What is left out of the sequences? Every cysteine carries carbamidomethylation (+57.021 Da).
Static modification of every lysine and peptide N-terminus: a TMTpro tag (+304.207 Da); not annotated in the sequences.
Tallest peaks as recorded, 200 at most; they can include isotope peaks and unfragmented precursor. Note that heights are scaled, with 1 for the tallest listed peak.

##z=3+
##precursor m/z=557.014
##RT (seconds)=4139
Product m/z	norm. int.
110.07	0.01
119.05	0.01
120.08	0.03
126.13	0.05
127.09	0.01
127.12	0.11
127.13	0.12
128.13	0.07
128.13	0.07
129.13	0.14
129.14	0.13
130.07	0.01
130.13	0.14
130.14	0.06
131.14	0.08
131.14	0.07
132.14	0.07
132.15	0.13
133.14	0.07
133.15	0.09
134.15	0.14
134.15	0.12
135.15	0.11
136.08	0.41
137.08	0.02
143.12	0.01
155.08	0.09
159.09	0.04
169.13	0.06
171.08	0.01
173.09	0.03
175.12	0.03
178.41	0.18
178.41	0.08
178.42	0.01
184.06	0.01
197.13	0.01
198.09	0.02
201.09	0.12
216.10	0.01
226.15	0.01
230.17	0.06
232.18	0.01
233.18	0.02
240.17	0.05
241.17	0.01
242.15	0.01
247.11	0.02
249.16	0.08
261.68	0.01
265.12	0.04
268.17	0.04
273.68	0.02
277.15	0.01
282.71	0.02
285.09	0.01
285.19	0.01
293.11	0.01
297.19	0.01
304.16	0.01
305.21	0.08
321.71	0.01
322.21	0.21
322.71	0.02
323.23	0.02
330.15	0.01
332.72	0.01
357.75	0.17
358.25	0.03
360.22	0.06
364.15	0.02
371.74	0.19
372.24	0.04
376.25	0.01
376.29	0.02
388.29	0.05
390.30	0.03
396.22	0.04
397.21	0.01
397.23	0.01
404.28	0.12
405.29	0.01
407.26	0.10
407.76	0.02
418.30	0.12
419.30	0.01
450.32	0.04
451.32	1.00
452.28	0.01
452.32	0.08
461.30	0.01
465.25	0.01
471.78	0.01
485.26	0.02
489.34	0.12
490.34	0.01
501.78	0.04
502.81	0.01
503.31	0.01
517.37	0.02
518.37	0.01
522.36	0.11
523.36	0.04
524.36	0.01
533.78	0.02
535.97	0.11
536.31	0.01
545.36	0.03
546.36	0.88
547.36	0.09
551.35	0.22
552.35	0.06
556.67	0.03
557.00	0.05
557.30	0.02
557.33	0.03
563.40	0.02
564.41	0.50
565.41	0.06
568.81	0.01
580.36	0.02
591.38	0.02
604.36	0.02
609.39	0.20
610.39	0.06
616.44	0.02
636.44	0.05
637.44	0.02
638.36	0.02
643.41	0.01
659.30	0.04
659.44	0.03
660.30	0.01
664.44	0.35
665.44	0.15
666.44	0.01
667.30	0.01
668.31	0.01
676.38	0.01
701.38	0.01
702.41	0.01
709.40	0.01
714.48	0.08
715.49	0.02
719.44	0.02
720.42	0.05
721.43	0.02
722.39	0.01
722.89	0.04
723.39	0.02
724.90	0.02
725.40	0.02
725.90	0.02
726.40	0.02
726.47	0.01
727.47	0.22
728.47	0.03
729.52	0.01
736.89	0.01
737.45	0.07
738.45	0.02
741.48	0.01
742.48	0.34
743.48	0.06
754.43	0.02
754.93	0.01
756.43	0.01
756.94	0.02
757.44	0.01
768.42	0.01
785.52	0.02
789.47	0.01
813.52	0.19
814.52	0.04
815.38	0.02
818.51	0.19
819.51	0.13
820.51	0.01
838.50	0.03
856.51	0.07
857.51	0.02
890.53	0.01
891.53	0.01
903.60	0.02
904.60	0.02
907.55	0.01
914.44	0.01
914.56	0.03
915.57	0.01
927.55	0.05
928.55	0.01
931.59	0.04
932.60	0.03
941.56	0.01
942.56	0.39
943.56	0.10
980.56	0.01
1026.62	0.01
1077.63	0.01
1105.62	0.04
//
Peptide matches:
  LAGPVAEYLK: 0.90
Modifications: only the fixed ones | Formula: C66[13C]14H131N13[15N]4O20 | Monoisotopic mass: 1668.0107 Da | Protein match: Adenylyl cyclase-associated protein 1 (CAP1, Q01518) | Taxon: Homo sapiens
Annotation: 126.13 tag reporter, 127.09 GP-CO internal, 127.12 tag reporter, 127.13 tag reporter, 128.13 tag reporter, 128.13 tag reporter, 129.13 tag reporter, 129.14 tag reporter, 130.13 tag reporter, 130.14 tag reporter, 131.14 tag reporter, 131.14 tag reporter, 132.14 tag reporter, 132.15 tag reporter, 133.14 tag reporter, 133.15 tag reporter, 134.15 tag reporter, 134.15 tag reporter, 135.15 tag reporter, 136.08 Y immonium, 137.08 Y immonium isotope, 155.08 GP internal, 169.13 PV-CO internal, 173.09 AE-CO internal, 197.13 PV internal, 201.09 AE internal, 249.16 YL-CO internal, 265.12 EY-CO internal, 268.17 PVA internal, 277.15 YL internal, 282.71 y2++, 293.11 EY internal, 305.21 tag ion, 364.15 AEY internal, 390.30 a1, 397.21 PVAE internal, 418.30 b1, 419.30 b1 isotope, 451.32 y1, 452.32 y1 isotope, 489.34 b2, 490.34 b2 isotope, 546.36 b3, 547.36 b3 isotope, 564.41 y2, 565.41 y2 isotope, 643.41 b4, 714.48 a5, 715.49 a5 isotope, 727.47 y3, 728.47 y3 isotope, 742.48 b5, 743.48 b5 isotope, 785.52 a6, 813.52 b6, 814.52 b6 isotope, 838.50 y4-H2O, 856.51 y4, 857.51 y4 isotope, 914.56 a7, 915.57 a7 isotope, 927.55 y5, 928.55 y5 isotope, 942.56 b7, 943.56 b7 isotope, 1026.62 y6, 1077.63 a8, 1105.62 b8

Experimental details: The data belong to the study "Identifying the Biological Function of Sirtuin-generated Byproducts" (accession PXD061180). Source species: Homo sapiens. The study asks whether O-acetyl-ADP-ribose, a byproduct of sirtuin deacetylation, and related metabolites bind proteins. HCT116 cell lysates were treated with water or each metabolite, heated over a temperature gradient, and the soluble proteome was quantified in one TMTpro multiplex using a proteome integral solubility (PISA) assay. The runs are basic reversed-phase fractions of that single multiplex. Conditions of this sample: strain: HCT116; material: cell lysate; extract: soluble fraction after 48-58 °C heat gradient; multiplexed treatments: water control, O-acetyl-ADP-ribose, ADP-ribose, nicotinamide, NAD, AMP (1 mM each). Protease: trypsin. Tandem mass spectra were obtained on Orbitrap Fusion Lumos by means of HCD fragmentation.